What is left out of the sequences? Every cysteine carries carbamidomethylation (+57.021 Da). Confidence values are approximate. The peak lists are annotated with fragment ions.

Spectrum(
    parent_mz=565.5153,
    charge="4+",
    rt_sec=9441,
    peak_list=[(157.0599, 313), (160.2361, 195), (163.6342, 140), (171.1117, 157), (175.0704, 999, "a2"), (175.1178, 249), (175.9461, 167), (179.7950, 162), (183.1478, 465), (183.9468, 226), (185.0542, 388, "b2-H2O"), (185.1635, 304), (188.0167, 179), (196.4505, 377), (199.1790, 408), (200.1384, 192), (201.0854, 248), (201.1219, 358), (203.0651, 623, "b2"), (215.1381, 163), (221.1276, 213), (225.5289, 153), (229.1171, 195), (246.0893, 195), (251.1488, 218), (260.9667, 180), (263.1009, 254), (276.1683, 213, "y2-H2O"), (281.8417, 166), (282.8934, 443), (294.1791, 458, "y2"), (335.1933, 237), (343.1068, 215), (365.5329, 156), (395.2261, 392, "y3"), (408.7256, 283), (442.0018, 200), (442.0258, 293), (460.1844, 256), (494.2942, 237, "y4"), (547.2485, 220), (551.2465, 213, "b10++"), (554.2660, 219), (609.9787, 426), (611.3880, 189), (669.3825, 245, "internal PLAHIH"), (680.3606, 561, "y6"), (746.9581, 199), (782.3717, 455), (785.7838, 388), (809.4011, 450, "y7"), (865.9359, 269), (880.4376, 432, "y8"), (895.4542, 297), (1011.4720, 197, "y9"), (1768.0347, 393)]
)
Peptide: DSDDPLAHIHFMAEGEVTFK
P(correct): 0.90
Close rivals: -
Modified residues: none | Mass error: +0.3 ppm | Share of listed intensity explained: 33% | Bonds covered: 9 of 19 | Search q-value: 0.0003 | Stretches of unproven order: D1-S2, D3-H10, G15-E16, F19-K20

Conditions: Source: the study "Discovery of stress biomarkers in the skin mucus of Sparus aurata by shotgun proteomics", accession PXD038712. Material from Sparus aurata was analysed. Experimental condition: material: skin mucus; treatment: hypoxia. The protease used was trypsin. These spectra were measured on Q Exactive.